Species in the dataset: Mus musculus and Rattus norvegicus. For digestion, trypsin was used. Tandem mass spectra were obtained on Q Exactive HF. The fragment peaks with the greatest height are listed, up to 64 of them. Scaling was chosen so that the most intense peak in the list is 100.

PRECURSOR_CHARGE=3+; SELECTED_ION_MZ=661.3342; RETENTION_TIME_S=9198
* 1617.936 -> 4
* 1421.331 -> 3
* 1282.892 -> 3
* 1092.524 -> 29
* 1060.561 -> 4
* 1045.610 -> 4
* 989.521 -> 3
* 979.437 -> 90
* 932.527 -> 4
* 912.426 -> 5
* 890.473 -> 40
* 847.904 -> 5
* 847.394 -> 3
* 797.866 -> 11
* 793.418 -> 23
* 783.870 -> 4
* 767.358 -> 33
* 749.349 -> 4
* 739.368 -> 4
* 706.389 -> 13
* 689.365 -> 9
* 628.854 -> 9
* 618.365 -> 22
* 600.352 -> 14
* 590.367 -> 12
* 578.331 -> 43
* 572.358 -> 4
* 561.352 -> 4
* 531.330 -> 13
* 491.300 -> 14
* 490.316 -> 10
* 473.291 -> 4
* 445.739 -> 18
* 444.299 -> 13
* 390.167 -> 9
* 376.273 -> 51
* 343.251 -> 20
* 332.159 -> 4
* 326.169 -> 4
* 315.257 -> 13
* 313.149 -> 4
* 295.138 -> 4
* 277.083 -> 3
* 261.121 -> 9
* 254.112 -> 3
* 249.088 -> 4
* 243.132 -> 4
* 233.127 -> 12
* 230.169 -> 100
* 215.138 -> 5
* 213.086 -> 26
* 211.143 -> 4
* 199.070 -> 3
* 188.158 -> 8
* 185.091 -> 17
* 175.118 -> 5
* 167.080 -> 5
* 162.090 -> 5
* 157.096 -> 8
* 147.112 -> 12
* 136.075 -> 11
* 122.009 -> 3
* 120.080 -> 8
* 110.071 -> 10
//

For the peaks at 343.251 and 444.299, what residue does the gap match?
The step is 101.048; threonine (T) has residue mass 101.048 and matches it.

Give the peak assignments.
376.273 y1, 491.300 y2, 578.331 y3, 706.389 y4, 793.418 y5, 890.473 y6, 445.739 y6++, 343.251 b1, 444.299 b2, 531.330 b3, 618.365 b4, 767.358 b5, 979.437 b7, 1092.524 b8, 473.291 y2-H2O, 689.365 y4-NH3, 600.352 b4-H2O, 749.349 b5-H2O, 315.257 a1, 590.367 a4, 739.368 a5, 157.096 PS-CO internal, 167.080 PS-H2O internal, 185.091 PS internal, 211.143 LP internal, 213.086 PD internal, 295.138 PSQ-H2O internal, 313.149 PSQ internal, 326.169 PDL internal, 230.169 intact tag

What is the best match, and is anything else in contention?
(+229.16)-LTSSC(+45.99)PDLPSQSDK(+229.16)
Probability: 0.99
Alternatives: -

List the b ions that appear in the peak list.
b1, b2, b3, b4, b5, b7 and b8.